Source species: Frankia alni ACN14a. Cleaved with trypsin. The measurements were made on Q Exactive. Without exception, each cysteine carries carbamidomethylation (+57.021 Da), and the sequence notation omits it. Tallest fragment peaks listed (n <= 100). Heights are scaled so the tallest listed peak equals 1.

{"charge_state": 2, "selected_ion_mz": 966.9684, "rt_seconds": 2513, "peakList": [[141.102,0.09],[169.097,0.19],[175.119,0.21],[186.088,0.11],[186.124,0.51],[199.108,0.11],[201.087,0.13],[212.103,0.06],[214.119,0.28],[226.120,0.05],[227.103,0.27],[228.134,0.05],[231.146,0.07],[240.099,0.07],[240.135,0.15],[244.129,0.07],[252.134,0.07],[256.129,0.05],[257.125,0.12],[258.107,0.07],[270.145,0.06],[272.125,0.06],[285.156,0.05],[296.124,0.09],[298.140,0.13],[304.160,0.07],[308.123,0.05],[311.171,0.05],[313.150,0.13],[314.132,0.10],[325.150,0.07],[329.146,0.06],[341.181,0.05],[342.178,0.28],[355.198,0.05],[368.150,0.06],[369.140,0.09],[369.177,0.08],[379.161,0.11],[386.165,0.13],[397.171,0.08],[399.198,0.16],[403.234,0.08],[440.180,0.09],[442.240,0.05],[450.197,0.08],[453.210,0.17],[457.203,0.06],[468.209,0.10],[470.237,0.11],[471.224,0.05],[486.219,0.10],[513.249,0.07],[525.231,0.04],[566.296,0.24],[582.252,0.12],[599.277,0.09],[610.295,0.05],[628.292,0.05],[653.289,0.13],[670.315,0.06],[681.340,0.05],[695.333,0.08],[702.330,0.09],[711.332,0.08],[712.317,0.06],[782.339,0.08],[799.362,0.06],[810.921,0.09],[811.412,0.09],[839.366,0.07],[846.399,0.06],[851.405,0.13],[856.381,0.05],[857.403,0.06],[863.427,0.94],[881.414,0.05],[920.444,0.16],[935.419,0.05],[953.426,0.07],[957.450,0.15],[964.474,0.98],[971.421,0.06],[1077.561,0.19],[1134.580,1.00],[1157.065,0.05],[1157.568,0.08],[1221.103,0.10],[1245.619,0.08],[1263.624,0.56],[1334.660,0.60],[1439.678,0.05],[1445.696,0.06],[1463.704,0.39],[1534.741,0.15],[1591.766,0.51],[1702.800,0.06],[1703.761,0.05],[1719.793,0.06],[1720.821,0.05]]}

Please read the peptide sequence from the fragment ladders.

The precursor at m/z 966.9684 with charge 2+ has a neutral mass of 1931.922 Da.

y ladder (C-terminus first), start = water + proton (19.018):
y1 175.119: +156.101 = R
y2 304.160: +129.041 = E
y3 403.234: +99.074 = V
y4 566.296: +163.062 = Y
y5 695.333: +129.037 = E
y7 863.427: +168.094 = maybe A + P; order not shown
y8 964.474: +101.047 = T
y9 1077.561: +113.087 = L/I
y10 1134.580: +57.019 = G
y11 1263.624: +129.044 = E
y12 1334.660: +71.036 = A
y13 1463.704: +129.044 = E
y14 1534.741: +71.037 = A
y15 1591.766: +57.025 = G
Step from the final y ion to the whole peptide (MH+): 341.16 = an open gap

In the b series, reading runs from the N-terminus and begins at a proton (1.007):
b2 214.119: +213.112 = maybe G + R, or N + V; order not shown
b3 342.178: +128.059 = Q
b4 399.198: +57.020 = G
b5 470.237: +71.039 = A
b6 599.277: +129.040 = E
b7 670.315: +71.038 = A
b8 799.362: +129.047 = E
b9 856.381: +57.019 = G

So far the sequence reads <213.112>QGAEAEGLT<168.094>EYVER, with masses in place of the unread parts. L is written for L/I.

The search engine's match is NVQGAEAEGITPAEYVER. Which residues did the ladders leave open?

NV accounts for the 213.112 gap (calc. 213.111).
PA accounts for the 168.094 gap (calc. 168.090).
Peptide mass: 1931.922 Da (calculated).

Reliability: 0.99
Explained peaks:
1134.580,y10
964.474,y8
863.427,y7
1334.660,y12
1263.624,y11
1591.766,y15
186.124,a2
1463.704,y13
342.178,b3
214.119,b2
566.296,y4
175.119,y1
1077.561,y9
169.097,internal PA
453.210,b5-NH3
399.198,b4
1534.741,y14
386.165,internal QGAE
851.405,y16-H2O^2+
298.140,internal PAE
201.087,internal AE
653.289,b7-NH3
582.252,b6-NH3
257.125,internal QGA
186.088,internal QG
199.108,internal TP
470.237,b5
599.277,b6
141.102,internal PA-CO
1245.619,y11-H2O
695.333,y5
403.234,y3
782.339,b8-NH3
252.134,internal TPA-H2O
304.160,y2
258.107,internal GAE
240.099,internal GAE-H2O
325.150,b3-NH3
799.362,b8
1702.800,y16-NH3
1445.696,y13-H2O
670.315,b7
329.146,internal GAEA
270.145,internal TPA
272.125,internal AEA
846.399,y7-NH3
228.134,internal VQ
442.240,a5
856.381,b9
285.156,internal VQG